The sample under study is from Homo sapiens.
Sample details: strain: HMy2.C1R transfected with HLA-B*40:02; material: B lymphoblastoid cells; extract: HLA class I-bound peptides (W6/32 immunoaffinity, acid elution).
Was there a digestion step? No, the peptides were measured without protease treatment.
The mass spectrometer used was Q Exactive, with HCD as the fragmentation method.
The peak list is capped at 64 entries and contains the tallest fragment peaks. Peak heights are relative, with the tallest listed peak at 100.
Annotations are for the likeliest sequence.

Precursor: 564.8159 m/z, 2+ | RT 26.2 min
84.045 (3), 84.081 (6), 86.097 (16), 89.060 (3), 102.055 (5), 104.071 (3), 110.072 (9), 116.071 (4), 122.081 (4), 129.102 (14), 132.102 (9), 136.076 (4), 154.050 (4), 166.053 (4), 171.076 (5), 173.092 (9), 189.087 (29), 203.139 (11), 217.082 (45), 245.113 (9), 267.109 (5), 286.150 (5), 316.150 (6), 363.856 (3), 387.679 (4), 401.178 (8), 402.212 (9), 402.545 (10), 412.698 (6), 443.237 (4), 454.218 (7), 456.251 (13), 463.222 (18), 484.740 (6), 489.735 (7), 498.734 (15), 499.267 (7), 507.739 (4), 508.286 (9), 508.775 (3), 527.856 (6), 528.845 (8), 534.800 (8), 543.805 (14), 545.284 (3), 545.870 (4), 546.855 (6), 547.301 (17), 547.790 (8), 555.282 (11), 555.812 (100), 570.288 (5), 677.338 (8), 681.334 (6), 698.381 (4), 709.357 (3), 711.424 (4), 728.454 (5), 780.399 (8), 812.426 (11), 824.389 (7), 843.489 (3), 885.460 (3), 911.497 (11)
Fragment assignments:
y1 +L	132.102
y2 +A	203.139
y6	728.454
b2 +RE	286.150
b3 +D	401.178
b8 2+	499.267
y6-NH3	711.424
precursor-H2O 2+	555.812
imm E-H2O	84.045
imm L/I	86.097
imm E	102.055
Candidate: REDNRRVAL (95%)
Formula: C45H81N19O15
Calculated mass: 1127.6160 Da
Cleavages seen: 4 of 8
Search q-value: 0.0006
Protein's organism: Homo sapiens
Residues the ladder does not order: R1-E2, N4-V7